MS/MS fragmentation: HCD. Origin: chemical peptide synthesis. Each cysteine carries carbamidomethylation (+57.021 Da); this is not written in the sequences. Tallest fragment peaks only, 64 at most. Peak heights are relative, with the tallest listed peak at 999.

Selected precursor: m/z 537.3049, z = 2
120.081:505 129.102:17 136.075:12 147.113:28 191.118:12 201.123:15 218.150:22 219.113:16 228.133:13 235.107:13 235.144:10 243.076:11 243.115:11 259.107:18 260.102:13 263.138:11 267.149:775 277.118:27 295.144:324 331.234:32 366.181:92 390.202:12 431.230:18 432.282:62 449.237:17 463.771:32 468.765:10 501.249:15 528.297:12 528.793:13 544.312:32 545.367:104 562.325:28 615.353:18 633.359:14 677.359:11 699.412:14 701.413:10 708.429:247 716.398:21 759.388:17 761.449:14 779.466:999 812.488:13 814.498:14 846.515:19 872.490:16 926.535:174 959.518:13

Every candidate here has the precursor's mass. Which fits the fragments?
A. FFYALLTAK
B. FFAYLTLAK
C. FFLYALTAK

Answer: B
In terms of matched b and y ions, the counts are 8 for A, 11 for B and 7 for C.

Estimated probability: 99%
Explained peaks:
  120.08 imm F
  129.10 y1-H2O
  136.08 imm Y
  147.11 y1
  191.12 int FA-CO
  201.12 y2-NH3
  218.15 y2
  219.11 int FA
  235.11 int AY
  267.15 a2
  295.14 b2
  331.23 y3
  366.18 b3
  432.28 y4
  449.24 int AYLT
  463.77 y8++
  528.30 p-H2O++
  528.79 p-NH3++
  545.37 y5
  708.43 y6
  761.45 y7-H2O
  779.47 y7
  926.54 y8